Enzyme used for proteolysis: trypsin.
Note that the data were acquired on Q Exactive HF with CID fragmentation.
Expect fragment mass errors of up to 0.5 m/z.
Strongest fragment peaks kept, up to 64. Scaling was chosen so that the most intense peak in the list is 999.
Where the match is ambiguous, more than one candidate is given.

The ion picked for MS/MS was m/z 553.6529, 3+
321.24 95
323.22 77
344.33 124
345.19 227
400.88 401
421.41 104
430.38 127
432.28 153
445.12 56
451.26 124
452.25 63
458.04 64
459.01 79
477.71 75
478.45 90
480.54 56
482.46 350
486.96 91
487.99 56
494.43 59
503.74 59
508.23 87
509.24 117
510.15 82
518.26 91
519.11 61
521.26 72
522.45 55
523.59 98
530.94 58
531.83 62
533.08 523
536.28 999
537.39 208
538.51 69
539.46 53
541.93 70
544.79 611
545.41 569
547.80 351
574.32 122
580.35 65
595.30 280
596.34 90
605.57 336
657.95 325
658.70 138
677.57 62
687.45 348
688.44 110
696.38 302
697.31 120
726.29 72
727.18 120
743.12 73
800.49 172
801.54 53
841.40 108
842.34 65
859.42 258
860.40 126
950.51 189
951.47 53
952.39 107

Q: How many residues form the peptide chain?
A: A total of 12 residues.

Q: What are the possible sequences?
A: [TMTpro]-TPAILYTYSGLR
Estimated confidence: almost certain, 99%

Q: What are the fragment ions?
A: 345.19 is y3, 432.28 is y4, 595.30 is y5, 696.38 is y6, 859.42 is y7, 430.38 is y7++, 486.96 is y8++, 574.32 is b3, 687.45 is b4, 800.49 is b5, 400.88 is b5++, 482.46 is b6++, 533.08 is b7++, 657.95 is b9++, 841.40 is y7-H2O, 605.57 is b8-H2O++, 547.80 is precursor-H2O+++, 596.34 is y5 M+1, 688.44 is b4 M+1, 697.31 is y6 M+1, 801.54 is b5 M+1, 860.40 is y7 M+1